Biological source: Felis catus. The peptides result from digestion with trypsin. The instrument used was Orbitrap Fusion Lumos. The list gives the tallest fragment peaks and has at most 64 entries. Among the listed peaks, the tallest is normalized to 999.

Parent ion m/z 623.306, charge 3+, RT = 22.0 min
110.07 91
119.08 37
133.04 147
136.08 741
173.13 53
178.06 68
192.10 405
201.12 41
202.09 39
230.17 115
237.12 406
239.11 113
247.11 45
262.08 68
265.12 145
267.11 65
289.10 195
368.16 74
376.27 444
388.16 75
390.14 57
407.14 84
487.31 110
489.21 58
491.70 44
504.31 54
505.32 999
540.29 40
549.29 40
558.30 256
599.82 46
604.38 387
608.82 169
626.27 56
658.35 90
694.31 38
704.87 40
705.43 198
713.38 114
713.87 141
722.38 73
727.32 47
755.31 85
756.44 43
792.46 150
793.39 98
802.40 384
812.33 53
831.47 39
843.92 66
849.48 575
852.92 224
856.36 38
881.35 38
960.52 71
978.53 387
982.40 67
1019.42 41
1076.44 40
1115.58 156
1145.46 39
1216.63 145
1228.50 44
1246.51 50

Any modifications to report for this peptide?
Yes. Mods: carbamidomethylation on C3 and a TMT 6/10/11-plex tag on K14.

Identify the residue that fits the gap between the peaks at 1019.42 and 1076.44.
A gap of 57.02 fits glycine (G), residue mass 57.02.

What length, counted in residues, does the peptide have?
14 residues.

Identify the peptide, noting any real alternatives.
  YTC[Carbamidomethyl]QVTHEGSTVEK[TMT6plex]	0.99

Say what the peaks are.
110.07 -> Imm-H; 133.04 -> Imm-C(cam); 136.08 -> Imm-Y; 173.13 -> int(VT-CO); 201.12 -> int(VT); 230.17 -> intact tag; 237.12 -> a2; 239.11 -> int(TH); 247.11 -> b2-H2O; 262.08 -> int(TC[Carbamidomethyl]); 265.12 -> b2; 267.11 -> int(HE); 289.10 -> int(C[Carbamidomethyl]Q); 368.16 -> int(THE); 376.27 -> y1; 388.16 -> int(C[Carbamidomethyl]QV); 390.14 -> int(TC[Carbamidomethyl]Q); 407.14 -> b3-H2O; 487.31 -> y2-H2O; 489.21 -> int(TC[Carbamidomethyl]QV); 505.32 -> y2; 549.29 -> y8-H2O++; 558.30 -> y8++; 599.82 -> y9-H2O++; 604.38 -> y3; 608.82 -> y9++; 658.35 -> y10++; 705.43 -> y4; 713.38 -> y11-H2O++; 713.87 -> y11-NH3++; 722.38 -> y11++; 792.46 -> y5; 793.39 -> y12-H2O++; 802.40 -> y12++; 831.47 -> y6-H2O; 843.92 -> y13-H2O++; 849.48 -> y6; 852.92 -> y13++; 960.52 -> y7-H2O; 978.53 -> y7; 1019.42 -> b8; 1076.44 -> b9; 1115.58 -> y8; 1145.46 -> b10-H2O; 1216.63 -> y9; 1246.51 -> b11-H2O

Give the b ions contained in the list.
b2, b8 and b9.

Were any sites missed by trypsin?
No.

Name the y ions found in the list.
y1, y2, y3, y4, y5, y6, y7, y8, y9, y10, y11, y12 and y13.

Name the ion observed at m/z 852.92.
m/z 852.92 is assigned as y13++, that is, the last 13 residues (TCQVTHEGSTVEK), charge 2+.